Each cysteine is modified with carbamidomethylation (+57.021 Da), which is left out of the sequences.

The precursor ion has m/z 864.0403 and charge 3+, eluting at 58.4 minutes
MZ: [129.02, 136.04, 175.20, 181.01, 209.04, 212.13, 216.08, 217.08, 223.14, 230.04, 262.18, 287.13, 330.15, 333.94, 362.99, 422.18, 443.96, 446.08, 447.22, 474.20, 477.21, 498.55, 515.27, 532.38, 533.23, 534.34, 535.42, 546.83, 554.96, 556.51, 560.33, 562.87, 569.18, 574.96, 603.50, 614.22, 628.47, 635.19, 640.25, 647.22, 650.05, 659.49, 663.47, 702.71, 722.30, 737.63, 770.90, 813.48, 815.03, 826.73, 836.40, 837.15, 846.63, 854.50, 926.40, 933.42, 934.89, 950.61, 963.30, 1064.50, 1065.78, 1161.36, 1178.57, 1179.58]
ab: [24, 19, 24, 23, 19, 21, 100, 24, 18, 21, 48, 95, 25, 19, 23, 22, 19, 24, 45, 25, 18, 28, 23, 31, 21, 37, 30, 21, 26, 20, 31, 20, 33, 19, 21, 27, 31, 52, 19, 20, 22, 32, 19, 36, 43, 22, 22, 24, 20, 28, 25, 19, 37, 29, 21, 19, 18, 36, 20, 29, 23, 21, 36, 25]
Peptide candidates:
1. SQAYGATMSNESNANNNNSTSNASR (prob. 99%)
PTMs: none | Formula: C98H156N36O45S | Theoretical neutral mass: 2589.0746 Da | Precursor mass error: +9.4 ppm | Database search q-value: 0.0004 | Protein: Manganese resistance protein MNR2 (MNR2, P35724)
Peaks accounted for: Y immonium (136.04), y1 (175.20), b2 (216.08), y2 (262.18), b3 (287.13), a4 (422.18), y4 (447.22), y5 (534.34), b6-H2O (560.33), b12²⁺ (614.22), y6 (635.19), y7 (722.30), y8 (836.40), y9-NH3 (933.42), b18²⁺ (934.89), y9 (950.61), y10 (1064.50), y11 (1178.57), y11 iso1 (1179.58)

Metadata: This one is from Saccharomyces cerevisiae. Digest: trypsin. MS instrument: Orbitrap Fusion Lumos. Fragments were measured at unit resolution, so match them within 0.5 m/z.